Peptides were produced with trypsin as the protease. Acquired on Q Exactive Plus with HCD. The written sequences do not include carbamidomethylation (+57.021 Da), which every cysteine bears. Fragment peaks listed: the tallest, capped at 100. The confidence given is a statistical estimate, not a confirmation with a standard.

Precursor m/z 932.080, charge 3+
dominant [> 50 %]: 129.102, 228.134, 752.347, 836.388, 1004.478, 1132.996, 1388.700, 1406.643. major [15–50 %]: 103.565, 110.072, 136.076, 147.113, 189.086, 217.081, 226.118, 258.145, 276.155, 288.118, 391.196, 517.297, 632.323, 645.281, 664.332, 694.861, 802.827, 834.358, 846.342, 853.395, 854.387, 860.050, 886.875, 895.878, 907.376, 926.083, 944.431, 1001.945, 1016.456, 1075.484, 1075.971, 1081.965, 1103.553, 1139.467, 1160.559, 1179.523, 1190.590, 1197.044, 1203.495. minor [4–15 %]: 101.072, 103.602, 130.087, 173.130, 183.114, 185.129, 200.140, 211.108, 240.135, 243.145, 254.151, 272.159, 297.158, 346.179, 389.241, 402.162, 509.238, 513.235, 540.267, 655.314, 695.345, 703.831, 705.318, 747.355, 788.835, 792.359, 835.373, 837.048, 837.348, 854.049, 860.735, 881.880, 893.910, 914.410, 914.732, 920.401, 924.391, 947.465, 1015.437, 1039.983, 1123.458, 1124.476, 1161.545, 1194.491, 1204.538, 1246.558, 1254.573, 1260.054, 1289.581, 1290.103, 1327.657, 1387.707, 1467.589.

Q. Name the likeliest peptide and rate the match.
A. SEANKDFDTDSQEHSVGSLDDQIEK
Confidence: confident

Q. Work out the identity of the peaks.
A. 147.113 (y1); 276.155 (y2); 389.241 (y3); 517.297 (y4); 632.323 (y5); 747.355 (y6); 947.465 (y8); 1004.478 (y9); 1103.553 (y10); 1190.590 (y11); 1327.657 (y12); 664.332 (y12++); 836.388 (y15++); 893.910 (y16++); 944.431 (y17++); 1001.945 (y18++); 1075.484 (y19++); 1132.996 (y20++); 1197.044 (y21++); 1289.581 (y23++); 860.050 (y23+++); 217.081 (b2); 288.118 (b3); 402.162 (b4); 645.281 (b6); 792.359 (b7); 907.376 (b8); 1123.458 (b10); 1467.589 (b13); 802.827 (b14++); 846.342 (b15++); 895.878 (b16++); 924.391 (b17++); 1081.965 (b20++); 1139.467 (b21++); 1203.495 (b22++); 1260.054 (b23++); 129.102 (y1-H2O); 130.087 (y1-NH3); 258.145 (y2-H2O); 655.314 (y12-H2O++); 1124.476 (y20-NH3++); 513.235 (b5-NH3); 837.348 (b15-H2O++); 886.875 (b16-H2O++); 1015.437 (b19-H2O++); 1194.491 (b22-H2O++); 189.086 (a2); 926.083 (p-H2O+++); 243.145 (internal-NK); 391.196 (internal-KDF); 101.072 (Imm-Q); 110.072 (Imm-H)